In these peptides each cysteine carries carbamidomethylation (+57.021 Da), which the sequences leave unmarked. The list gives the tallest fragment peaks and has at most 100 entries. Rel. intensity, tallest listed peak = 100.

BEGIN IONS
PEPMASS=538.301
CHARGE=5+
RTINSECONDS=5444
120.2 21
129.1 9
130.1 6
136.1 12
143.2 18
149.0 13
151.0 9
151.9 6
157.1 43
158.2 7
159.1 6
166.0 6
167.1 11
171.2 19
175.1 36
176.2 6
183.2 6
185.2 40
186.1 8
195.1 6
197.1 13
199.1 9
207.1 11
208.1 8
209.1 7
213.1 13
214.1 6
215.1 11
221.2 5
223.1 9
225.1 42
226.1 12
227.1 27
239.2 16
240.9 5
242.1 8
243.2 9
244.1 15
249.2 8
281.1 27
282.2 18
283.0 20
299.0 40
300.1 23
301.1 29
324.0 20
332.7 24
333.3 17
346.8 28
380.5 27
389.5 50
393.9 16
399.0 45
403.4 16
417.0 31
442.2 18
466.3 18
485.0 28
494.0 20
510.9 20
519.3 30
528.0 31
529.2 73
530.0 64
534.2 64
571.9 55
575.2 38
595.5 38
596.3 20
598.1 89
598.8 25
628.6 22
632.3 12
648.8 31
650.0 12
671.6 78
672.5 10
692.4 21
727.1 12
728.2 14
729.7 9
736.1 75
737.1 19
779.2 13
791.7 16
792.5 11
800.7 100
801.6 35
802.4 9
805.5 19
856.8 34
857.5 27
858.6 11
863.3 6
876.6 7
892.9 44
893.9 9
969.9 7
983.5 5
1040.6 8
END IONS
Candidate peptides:
* SHKPELLVALEEFHALAGFRPVAR [99%]
Mods: none | Monoisotopic mass: 2686.4707 Da | Matched intensity: 40% | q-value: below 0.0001 | From protein: mannose-6-phosphate isomerase (manA, I7G517) | Location: 130-153 | Taxon: Mycolicibacterium smegmatis | Observed mass: 2686.469 Da | Order not shown by the fragments: S1-H2, K3-L6, F13-A15, L16-R20, P21-A23
Peak assignments: y(1) +R at 175.1; y(4) +PVA at 442.2; y(9)(2+) at 494.0; y(12)(2+) +FHA at 671.6; y(13)(2+) +E at 736.1; y(14)(2+) +E at 800.7; y(14)(3+) at 534.2; y(15)(2+) +L at 856.8; y(15)(3+) at 571.9; y(16)(2+) +A at 892.9; y(16)(3+) at 595.5; y(17)(3+) +V at 628.6; b(2) +SH at 225.1; b(6) at 692.4; b(6)(2+) at 346.8; b(7) +L at 805.5; b(7)(2+) at 403.4; y(1)-H2O at 157.1; y(10)-NH3 at 1040.6; b(2)-H2O at 207.1; a(2) at 197.1; a(8) at 876.6; y(11)(2+) or y(5) at 598.1; imm F at 120.2

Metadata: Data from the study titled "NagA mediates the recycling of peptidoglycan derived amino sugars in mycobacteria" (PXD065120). Sample source (organism): Mycolicibacterium smegmatis. The protease used was trypsin. Tandem mass spectra were obtained on Orbitrap Fusion. MS2 resolution: low (0.5 m/z tolerance).